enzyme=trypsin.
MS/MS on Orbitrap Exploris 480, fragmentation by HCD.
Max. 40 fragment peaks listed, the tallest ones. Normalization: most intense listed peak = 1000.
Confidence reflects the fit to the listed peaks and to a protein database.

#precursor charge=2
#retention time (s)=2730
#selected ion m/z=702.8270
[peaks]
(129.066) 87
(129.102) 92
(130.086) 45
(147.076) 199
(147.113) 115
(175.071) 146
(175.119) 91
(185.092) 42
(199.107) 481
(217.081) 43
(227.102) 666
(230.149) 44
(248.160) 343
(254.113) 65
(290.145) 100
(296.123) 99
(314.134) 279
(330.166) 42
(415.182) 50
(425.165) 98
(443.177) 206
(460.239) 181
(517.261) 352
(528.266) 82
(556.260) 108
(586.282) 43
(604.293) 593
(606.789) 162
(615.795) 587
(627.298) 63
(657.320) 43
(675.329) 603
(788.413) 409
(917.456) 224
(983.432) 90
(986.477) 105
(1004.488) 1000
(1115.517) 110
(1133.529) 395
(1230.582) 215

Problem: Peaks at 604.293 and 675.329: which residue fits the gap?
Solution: Gap: 71.036 | Match: alanine (A) | Residue mass: 71.037

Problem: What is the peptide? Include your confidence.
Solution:
1. SSPESELASGPDTK, confident, 99%

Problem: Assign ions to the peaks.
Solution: y1+ +K 147.11, y2+ +T 248.16, y4+ +PD 460.24, y5+ +G 517.26, y6+ +S 604.29, y7+ +A 675.33, y8+ +L 788.41, y9+ +E 917.46, y10+ +S 1004.49, y11+ +E 1133.53, y12+ +P 1230.58, y12++ 615.80, b2+ +SS 175.07, y1-H2O+ 129.10, y1-NH3+ 130.09, y2-H2O+ 230.15, y6-H2O+ 586.28, y7-H2O+ 657.32, y10-H2O+ 986.48, y11-H2O+ 1115.52, y12-H2O++ 606.79, b3-H2O+ 254.11, a2+ 147.08, int(SP) 185.09, int(PE-CO) 199.11, int(ES) 217.08, int(PE) 227.10, int(SPE-H2O) 296.12, int(SPE) 314.13, int(SEL) 330.17, int(PESE) 443.18, int(PESEL) 556.26, int(PESELA) 627.30

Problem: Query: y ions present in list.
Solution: y1, y2, y4, y5, y6, y7, y8, y9, y10, y11 and y12.

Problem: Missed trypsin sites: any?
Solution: Count: 0.